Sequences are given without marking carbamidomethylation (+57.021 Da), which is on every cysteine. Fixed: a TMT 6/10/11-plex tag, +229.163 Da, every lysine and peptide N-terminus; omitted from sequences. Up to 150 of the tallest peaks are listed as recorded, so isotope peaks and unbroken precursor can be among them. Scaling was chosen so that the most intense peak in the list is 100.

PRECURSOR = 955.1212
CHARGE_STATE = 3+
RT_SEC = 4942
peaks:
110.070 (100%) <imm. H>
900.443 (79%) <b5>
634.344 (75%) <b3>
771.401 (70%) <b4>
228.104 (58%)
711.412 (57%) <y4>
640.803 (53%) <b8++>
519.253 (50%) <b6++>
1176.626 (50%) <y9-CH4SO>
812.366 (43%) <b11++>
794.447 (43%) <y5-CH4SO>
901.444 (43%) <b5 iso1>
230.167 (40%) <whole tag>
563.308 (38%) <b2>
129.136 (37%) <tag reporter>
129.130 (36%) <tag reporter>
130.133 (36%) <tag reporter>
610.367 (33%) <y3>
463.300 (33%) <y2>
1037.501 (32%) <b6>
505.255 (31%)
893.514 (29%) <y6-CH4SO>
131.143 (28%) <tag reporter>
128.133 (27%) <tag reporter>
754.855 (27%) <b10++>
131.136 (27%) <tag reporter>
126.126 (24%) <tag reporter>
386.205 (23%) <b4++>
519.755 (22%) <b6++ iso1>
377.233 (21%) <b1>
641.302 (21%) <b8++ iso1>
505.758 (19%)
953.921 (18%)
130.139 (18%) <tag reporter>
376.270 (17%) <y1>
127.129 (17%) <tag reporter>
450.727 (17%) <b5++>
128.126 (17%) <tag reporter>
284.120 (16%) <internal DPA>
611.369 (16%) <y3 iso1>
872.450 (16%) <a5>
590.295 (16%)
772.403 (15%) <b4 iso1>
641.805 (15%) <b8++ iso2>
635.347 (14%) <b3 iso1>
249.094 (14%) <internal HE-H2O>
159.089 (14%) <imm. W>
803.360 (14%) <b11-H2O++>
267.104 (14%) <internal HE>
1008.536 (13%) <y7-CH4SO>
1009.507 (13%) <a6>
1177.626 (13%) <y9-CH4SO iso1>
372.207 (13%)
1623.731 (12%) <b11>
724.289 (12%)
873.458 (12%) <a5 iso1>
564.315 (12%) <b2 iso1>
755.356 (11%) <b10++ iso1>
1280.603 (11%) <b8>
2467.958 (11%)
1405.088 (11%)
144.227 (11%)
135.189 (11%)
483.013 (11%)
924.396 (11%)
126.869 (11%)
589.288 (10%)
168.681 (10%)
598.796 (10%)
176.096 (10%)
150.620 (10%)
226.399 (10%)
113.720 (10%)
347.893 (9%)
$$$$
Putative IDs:
1. FWAHEHWGLDDPADVM(+15.99)TFSK: 99%
Monoisotopic mass: 2862.3841 Da; Mass error: -14.8 ppm; Protein match: 4-aminobutyrate aminotransferase, mitochondrial (Abat, P61922); Protein positions: 338-357; Organism: Mus musculus; Neutral mass: 2862.342 Da

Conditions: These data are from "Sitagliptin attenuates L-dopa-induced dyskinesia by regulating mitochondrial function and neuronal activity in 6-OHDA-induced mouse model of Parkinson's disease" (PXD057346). The origin of the sample is Mus musculus. Recorded for this sample: run type: fraction series; material: striatum; mixed conditions: vehicle + L-dopa and sitagliptin + L-dopa; fraction: fraction 05. enzyme=trypsin. These are HCD spectra acquired on Orbitrap Exploris 240.